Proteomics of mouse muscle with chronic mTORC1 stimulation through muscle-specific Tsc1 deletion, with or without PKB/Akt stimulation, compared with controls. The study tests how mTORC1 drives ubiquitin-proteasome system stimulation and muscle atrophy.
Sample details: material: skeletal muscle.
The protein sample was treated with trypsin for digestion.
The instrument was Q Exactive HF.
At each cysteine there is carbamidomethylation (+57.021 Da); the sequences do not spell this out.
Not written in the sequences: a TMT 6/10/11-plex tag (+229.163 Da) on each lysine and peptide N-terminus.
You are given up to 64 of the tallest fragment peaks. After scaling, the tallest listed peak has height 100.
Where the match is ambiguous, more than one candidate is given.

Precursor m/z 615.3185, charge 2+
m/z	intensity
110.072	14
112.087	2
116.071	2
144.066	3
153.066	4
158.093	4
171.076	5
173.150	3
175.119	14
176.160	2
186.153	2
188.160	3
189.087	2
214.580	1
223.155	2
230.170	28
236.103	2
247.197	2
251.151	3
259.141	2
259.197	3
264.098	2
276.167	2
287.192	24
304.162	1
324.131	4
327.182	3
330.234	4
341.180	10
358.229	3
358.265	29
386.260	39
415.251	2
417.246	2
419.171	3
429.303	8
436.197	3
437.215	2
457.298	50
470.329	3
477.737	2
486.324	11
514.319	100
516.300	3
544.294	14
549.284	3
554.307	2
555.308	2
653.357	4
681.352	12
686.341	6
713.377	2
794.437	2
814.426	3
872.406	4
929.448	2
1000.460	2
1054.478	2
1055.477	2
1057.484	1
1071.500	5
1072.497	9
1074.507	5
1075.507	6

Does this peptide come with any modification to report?
No, none to report.

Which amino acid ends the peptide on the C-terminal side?
Arginine, symbol R.

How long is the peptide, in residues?
A total of 8 residues.

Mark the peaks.
* 175.119 = y1 +R
* 276.167 = y2 +T
* 436.197 = y3 +C
* 549.284 = y4 +I
* 686.341 = y5 +H
* 872.406 = y7 +GE
* 358.229 = b1 +Q
* 415.251 = b2 +G
* 544.294 = b3 +E
* 681.352 = b4 +H
* 341.180 = b4²⁺
* 794.437 = b5 +I
* 477.737 = b6²⁺ +C
* 158.093 = y1-NH3
* 259.141 = y2-NH3
* 419.171 = y3-NH3
* 330.234 = a1
* 516.300 = a3
* 653.357 = a4
* 324.131 = internal GEH
* 437.215 = internal GEHI
* 110.072 = imm H
* 112.087 = imm R-NH3
* 230.170 = whole tag

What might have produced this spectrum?
1. QGEHICTR	0.99